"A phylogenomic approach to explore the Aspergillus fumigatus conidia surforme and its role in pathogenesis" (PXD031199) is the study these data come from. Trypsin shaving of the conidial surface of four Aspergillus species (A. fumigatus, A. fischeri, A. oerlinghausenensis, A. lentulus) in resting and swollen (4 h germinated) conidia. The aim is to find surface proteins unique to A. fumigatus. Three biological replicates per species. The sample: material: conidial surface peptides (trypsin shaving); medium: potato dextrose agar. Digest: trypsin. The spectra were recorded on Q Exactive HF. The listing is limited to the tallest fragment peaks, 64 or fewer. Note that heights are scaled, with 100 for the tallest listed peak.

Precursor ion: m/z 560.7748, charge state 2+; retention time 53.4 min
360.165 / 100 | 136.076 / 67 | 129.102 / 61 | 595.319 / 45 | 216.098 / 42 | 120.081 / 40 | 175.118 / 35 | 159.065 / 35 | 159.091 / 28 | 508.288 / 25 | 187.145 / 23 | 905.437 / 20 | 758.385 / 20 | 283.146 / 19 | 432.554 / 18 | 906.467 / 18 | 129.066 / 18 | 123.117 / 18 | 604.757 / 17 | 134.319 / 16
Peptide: TNFYSGIYR (0.99)
Mass error: +0.1 ppm
Neutral mass: 1119.535 Da
Termini: one end was not made by the enzyme
Peaks accounted for: Imm-F at 120.081, Imm-Y at 136.076, y1 at 175.118, b2 at 216.098, y4 at 508.288, y5 at 595.319, y6 at 758.385